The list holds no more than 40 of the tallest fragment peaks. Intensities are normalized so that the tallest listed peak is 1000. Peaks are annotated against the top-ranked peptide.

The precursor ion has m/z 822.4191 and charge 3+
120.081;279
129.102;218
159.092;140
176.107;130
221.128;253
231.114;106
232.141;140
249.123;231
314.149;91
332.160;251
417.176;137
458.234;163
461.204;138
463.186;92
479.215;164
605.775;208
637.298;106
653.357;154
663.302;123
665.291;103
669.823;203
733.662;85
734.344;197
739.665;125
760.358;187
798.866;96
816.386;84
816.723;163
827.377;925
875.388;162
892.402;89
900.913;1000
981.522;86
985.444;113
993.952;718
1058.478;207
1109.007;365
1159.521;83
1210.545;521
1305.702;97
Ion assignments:
mz,ion
120.081,imm. F
129.102,y1-H2O
249.123,a2
653.357,y11^2
798.866,b14-NH3^2
981.522,y8
1305.702,y11
Possible peptides: {"EFKVEVNQGEPQVEYKEALTK": "60%", "something else": "40%"}
Observed mass: 2464.235 Da
Likely co-fragmented peptide: FTTEWFGEEKPTHDNSTPEGR/3 at m/z 822.37, with y2 232.141, y4 458.234, b4 479.215, b5 665.291, y7 760.358, y8 875.388, y11 1210.545

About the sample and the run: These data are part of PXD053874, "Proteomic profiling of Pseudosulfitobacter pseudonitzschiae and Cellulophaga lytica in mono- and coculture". The study's record names Cellulophaga lytica and Pseudosulfitobacter pseudonitzschiae. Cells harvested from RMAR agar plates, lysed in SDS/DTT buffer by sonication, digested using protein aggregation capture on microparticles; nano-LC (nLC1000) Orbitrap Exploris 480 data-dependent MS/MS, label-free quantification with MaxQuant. The sample: material: cells from agar colonies; medium: RMAR agar (1.2% agar). Proteolysis: trypsin. Peptides were fragmented with HCD and the spectra were recorded on Orbitrap Exploris 480.